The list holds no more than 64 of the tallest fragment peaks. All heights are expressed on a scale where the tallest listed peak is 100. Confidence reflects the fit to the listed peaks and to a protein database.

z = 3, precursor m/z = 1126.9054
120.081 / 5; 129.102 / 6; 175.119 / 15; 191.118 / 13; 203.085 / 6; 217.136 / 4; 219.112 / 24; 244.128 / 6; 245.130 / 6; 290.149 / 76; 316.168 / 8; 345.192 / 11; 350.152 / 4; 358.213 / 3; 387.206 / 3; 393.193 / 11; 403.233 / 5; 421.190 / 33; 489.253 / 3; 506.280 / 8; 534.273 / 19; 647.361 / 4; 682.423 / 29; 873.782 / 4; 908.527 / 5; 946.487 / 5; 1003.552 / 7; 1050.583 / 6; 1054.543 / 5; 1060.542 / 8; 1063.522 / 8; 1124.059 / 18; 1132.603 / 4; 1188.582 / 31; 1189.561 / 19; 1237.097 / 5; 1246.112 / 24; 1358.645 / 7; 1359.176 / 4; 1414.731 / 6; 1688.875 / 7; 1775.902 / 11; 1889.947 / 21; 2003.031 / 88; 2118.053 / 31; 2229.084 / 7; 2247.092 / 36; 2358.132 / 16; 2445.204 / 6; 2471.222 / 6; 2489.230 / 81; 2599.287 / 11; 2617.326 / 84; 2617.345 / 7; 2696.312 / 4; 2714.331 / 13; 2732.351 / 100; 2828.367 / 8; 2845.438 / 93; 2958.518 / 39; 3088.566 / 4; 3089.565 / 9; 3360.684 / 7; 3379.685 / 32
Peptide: AFAMIIDKLEEDINSSMTNSTAASRPPVTLR [confident]
Modified residues: none; Monoisotopic mass: 3377.6959 Da; Matched intensity: 83%; Precursor neutral mass: 3377.694 Da; Order not fixed by the main ion series: A1-F2, S16-R25, P26-L30
Ions assigned:
| m/z | ion |
|---|---|
| 120.081 | imm F |
| 175.119 | y1 |
| 191.118 | a2 |
| 203.085 | internal AM |
| 217.136 | internal MI-CO |
| 219.112 | b2 |
| 244.128 | internal DK |
| 245.130 | internal MI |
| 290.149 | b3 |
| 316.168 | internal AMI |
| 350.152 | internal FAM |
| 358.213 | internal MII |
| 393.193 | a4 |
| 421.190 | b4 |
| 506.280 | a5 |
| 534.273 | b5 |
| 647.361 | b6 |
| 682.423 | y6 |
| 908.527 | y8-NH3 |
| 1124.059 | y21^2 |
| 1132.603 | b10 |
| 1188.582 | y22^2 |
| 1688.875 | y16 |
| 1775.902 | y17 |
| 1889.947 | y18 |
| 2003.031 | y19 |
| 2118.053 | y20 |
| 2229.084 | y21-H2O |
| 2247.092 | y21 |
| 2358.132 | y22-H2O |
| 2471.222 | y23-H2O |
| 2489.230 | y23 |
| 2599.287 | y24-H2O |
| 2617.326 | y24 |
| 2714.331 | y25-H2O |
| 2732.351 | y25 |
| 2845.438 | y26 |
| 2958.518 | y27 |
| 3089.565 | y28 |

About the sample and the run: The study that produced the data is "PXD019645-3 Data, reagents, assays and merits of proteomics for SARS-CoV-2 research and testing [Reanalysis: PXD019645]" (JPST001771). The sample: material: cells. The digesting enzyme was trypsin. Mass spectrometer used: Orbitrap Fusion Lumos.